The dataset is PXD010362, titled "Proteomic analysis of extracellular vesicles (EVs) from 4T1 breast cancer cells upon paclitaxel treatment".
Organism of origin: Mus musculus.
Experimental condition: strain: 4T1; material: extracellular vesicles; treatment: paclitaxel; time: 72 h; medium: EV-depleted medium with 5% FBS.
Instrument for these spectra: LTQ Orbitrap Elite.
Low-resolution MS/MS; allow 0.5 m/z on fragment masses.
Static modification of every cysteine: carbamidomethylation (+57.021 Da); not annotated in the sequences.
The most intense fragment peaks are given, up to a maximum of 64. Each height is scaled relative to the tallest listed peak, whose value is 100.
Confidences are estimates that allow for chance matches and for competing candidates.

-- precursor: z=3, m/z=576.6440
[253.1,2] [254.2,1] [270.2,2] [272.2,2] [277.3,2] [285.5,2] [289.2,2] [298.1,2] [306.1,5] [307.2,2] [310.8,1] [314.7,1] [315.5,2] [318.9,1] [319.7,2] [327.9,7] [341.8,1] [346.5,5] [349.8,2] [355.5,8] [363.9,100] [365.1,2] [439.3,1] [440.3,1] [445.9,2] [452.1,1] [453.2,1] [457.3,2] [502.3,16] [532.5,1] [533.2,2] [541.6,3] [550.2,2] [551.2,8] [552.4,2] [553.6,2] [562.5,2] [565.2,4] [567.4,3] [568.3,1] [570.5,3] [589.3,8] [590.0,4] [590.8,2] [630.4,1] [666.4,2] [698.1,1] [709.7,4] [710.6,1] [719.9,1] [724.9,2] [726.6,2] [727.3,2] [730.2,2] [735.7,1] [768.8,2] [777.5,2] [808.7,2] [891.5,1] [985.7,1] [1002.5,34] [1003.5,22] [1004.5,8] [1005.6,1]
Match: none found
Precursor neutral mass: 1726.910 Da